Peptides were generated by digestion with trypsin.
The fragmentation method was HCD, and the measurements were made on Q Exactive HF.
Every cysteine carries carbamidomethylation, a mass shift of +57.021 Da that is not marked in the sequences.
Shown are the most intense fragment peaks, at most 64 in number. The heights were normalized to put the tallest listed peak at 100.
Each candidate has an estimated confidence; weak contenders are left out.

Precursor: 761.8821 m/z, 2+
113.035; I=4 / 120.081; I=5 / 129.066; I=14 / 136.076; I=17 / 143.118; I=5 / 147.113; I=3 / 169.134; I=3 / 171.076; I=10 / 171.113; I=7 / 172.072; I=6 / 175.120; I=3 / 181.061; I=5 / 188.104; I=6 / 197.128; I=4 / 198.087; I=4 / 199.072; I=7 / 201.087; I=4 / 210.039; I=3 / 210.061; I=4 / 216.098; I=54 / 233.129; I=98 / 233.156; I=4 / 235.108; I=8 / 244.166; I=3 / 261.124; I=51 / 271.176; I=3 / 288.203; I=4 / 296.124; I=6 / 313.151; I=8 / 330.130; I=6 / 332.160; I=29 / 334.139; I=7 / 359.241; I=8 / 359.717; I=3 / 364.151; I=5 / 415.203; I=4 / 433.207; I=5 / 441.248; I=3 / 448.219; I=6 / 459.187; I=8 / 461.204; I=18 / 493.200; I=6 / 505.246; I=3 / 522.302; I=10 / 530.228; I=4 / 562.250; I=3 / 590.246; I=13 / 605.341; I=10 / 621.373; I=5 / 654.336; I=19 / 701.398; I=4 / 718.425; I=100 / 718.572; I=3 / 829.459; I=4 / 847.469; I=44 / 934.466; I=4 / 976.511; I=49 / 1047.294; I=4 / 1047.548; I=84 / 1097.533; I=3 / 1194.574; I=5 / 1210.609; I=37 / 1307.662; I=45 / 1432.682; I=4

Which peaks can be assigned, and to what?
ion	m/z
imm Y	136.08
int PV-CO	169.13
a2+	188.10
int PV	197.13
b2-H2O+	198.09
b2-NH3+	199.07
int AE	201.09
b2+	216.10
int PY-CO	233.13
int YA	235.11
int PY	261.12
y2-NH3+	271.18
y2+	288.20
b3-NH3+	296.12
b3+	313.15
int AEE	330.13
int PYA	332.16
y3+	359.24
y6++	359.72
int YAE	364.15
b4-NH3+	459.19
int PYAE	461.20
y4+	522.30
b5-NH3+	530.23
int PYAEE	590.25
y5+	621.37
y11++	654.34
y6-NH3+	701.40
y6+	718.43
y7-H2O+	829.46
y7+	847.47
y8+	976.51
y9+	1047.55
y10+	1210.61
y11+	1307.66

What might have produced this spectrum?
* TNPYAEEPVYARL (99%)

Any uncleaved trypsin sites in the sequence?
missed=1; after R12.

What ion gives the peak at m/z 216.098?
m/z 216.098 represents b2+, namely the first 2 residues (TN), charge 1+.

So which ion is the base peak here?
The m/z 718.425 peak is y6+, meaning the last 6 residues (PVYARL), charge 1+.